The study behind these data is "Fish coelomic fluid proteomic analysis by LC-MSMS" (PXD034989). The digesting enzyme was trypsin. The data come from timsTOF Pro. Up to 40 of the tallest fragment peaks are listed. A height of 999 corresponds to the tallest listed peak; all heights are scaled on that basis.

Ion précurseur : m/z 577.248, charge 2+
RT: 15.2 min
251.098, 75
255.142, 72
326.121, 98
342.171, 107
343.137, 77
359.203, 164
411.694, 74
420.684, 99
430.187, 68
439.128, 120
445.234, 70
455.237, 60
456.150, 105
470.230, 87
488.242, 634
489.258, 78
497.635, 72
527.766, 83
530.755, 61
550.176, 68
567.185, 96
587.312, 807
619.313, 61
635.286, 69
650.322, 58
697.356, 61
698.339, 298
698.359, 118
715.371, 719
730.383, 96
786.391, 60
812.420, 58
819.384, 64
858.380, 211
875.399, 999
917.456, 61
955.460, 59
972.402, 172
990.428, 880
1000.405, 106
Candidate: YDC(+57.02)QVESPR
Confidence: confident, 99%
Mods: carbamidomethylation on C3
Monoisotopic mass: 1152.4870 Da
Intensity explained: 73%
Protein match: procollagen-lysine 5-dioxygenase (plod3, A0A8D0CY85)
Precursor neutral mass: 1152.481 Da
Ion assignments:
251.098	a2
255.142	y2-NH3
342.171	y3-NH3
359.203	y3
439.128	b3
470.230	y4-H2O
488.242	y4
567.185	b4
587.312	y5
697.356	y6-H2O
698.339	y6-NH3
715.371	y6
858.380	y7-NH3
875.399	y7
990.428	y8